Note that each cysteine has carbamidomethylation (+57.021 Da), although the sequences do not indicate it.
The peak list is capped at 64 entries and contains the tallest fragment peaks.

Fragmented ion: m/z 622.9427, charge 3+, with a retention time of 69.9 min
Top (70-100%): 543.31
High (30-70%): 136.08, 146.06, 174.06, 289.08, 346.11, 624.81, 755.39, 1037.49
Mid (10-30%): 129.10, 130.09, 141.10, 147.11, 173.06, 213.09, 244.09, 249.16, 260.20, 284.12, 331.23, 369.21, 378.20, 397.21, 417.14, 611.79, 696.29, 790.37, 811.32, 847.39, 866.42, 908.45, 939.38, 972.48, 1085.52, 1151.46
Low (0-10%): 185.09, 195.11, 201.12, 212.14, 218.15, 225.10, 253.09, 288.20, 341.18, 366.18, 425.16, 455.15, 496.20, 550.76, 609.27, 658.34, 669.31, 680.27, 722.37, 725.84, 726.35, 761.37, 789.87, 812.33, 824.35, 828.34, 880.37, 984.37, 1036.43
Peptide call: [Carbamyl]-MNGALDHSDQPDPDAIK
Confidence: fairly confident, 90%
Theoretical neutral mass: 1865.8214 Da
Error: -8.1 ppm
Share of listed intensity explained: 37%
Backbone bonds with an ion: 12 of 16
From protein: CUGBP Elav-like family member 2 (CELF2, O95319)
Residues: 25-41
Order taken from the database: M1-N2, S8-Q10, P13-D14
Fragment ions:
129.10: y1-H2O
130.09: y1-NH3
147.11: y1
260.20: y2
284.12: internal PDA
331.23: y3
366.18: internal LDH
378.20: y7 2+
397.21: internal PDAI
425.16: internal PDPD
455.15: internal DHSD
496.20: internal PDPDA
543.31: y5
611.79: y11 2+
658.34: y6
669.31: y12 2+
725.84: y13 2+
755.39: y7
761.37: y14 2+
789.87: y15 2+
790.37: y15 2+ isotope
866.42: y8-NH3
1085.52: y10

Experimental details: The sample under study is from Homo sapiens. Sample conditions: strain: K562; treatment: none (nuclear proteome); extract: nuclear extract, FASP digest; method: label-free, SAX fractionation; fraction: SAX pH 3. Enzymatic digestion was performed using trypsin. Fragmentation technique: HCD.